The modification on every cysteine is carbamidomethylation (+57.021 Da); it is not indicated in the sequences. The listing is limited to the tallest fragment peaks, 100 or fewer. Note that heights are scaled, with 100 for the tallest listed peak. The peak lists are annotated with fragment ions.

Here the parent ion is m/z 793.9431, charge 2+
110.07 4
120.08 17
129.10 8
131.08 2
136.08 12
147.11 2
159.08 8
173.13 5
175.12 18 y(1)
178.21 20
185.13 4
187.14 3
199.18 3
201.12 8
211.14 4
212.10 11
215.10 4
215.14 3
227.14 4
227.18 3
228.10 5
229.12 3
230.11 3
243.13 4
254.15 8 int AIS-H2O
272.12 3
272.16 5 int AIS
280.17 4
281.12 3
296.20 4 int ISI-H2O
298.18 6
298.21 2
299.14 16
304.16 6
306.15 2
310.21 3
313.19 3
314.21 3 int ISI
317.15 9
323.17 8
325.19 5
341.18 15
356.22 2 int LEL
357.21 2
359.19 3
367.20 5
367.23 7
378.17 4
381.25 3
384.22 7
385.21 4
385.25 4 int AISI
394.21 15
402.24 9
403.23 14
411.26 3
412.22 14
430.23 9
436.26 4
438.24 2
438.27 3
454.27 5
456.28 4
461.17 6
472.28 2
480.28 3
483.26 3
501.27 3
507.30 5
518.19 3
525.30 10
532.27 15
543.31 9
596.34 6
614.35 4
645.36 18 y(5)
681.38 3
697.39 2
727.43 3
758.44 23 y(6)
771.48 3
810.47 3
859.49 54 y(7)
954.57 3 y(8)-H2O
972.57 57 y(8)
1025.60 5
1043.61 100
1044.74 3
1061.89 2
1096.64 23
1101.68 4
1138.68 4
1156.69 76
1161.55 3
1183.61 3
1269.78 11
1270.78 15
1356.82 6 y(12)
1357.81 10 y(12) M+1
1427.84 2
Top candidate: NDAISIITLN[Deamidated]LELR isolated at M+1 (confidence 85%)
Modified residues: deamidation on N10
Molecular formula: C69H120N18O24
Cleavages seen: 6 of 13
Measured neutral mass: 1585.872 Da (M+1 peak)
Order taken from the database: N1-D2, A3-I6, N10-L13

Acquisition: The sample derives from Borreliella burgdorferi. Sample conditions: run type: fraction series; strain: B31-5A4; extract: total proteome, high pH reversed-phase fractionation; fraction: fraction 9.